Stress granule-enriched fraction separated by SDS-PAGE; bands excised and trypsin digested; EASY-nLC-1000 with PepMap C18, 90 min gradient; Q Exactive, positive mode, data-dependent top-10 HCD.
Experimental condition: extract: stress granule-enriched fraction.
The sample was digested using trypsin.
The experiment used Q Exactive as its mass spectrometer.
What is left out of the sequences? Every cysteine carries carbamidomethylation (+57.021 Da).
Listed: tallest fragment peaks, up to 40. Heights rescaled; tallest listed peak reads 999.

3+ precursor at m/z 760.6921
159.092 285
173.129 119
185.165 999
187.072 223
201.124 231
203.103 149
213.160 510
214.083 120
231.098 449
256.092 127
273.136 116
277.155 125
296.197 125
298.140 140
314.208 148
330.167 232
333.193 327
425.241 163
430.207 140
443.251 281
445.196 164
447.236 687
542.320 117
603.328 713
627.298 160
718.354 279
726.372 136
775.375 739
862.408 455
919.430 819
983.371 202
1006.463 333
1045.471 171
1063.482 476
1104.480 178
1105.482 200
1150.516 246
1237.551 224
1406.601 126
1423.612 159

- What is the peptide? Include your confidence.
  LVTEVDSLGESSGSGSGDGVNWK (secure, 99%)

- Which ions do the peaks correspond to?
  a2 at 185.165; y9 at 919.430; y7 at 775.375; y5 at 603.328; y3 at 447.236; b2 at 213.160; y11 at 1063.482; y8 at 862.408; internal TE at 231.098; y10 at 1006.463; y2 at 333.193; imm W at 159.092; b4 at 443.251; y6 at 718.354; y12 at 1150.516; internal VTE at 330.167; internal VT at 201.124; y13 at 1237.551; internal GE at 187.072; y11-H2O at 1045.471; internal TEVD at 445.196; b4-H2O at 425.241; y15 at 1423.612; internal TE-CO at 203.103; b3 at 314.208; y3-NH3 at 430.207; b7-H2O at 726.372; b3-H2O at 296.197; internal VT-CO at 173.129; b5 at 542.320

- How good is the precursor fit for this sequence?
  The m/z should be 760.6924 in theory, so the error is -0.4 ppm.